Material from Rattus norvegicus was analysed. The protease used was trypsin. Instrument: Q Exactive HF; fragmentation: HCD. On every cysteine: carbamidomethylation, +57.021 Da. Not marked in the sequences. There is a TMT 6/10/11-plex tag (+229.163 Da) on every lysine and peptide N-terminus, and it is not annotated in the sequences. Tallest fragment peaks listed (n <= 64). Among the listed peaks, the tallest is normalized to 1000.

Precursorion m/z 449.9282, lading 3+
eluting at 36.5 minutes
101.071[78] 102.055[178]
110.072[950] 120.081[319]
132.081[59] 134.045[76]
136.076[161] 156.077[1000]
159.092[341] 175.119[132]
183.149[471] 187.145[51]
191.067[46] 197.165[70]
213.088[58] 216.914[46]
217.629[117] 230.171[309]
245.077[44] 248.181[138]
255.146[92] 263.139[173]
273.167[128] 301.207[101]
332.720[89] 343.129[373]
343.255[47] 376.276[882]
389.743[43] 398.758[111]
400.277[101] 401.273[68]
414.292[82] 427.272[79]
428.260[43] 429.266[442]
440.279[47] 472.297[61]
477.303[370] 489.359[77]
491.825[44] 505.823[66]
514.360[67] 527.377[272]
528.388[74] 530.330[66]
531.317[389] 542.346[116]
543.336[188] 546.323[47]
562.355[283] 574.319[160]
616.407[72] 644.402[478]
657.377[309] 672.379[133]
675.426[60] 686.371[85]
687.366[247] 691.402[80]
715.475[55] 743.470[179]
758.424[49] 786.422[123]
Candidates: {"AQLDEWK": "99%"}
Modifications: only the fixed ones; Monoisotopic mass: 1346.7600 Da; Matched intensity: 30%; Bonds covered: 6 of 6; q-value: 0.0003; Stretches of unproven order: none
Ion assignments:
101.071 Imm-Q
102.055 Imm-E
159.092 Imm-W
230.171 whole tag
273.167 y2-NH3++
301.207 b1+
376.276 y1+
401.273 a2+
429.266 b2+
514.360 a3+
542.346 b3+
562.355 y2+
657.377 b4+
691.402 y3+
758.424 a5+
786.422 b5+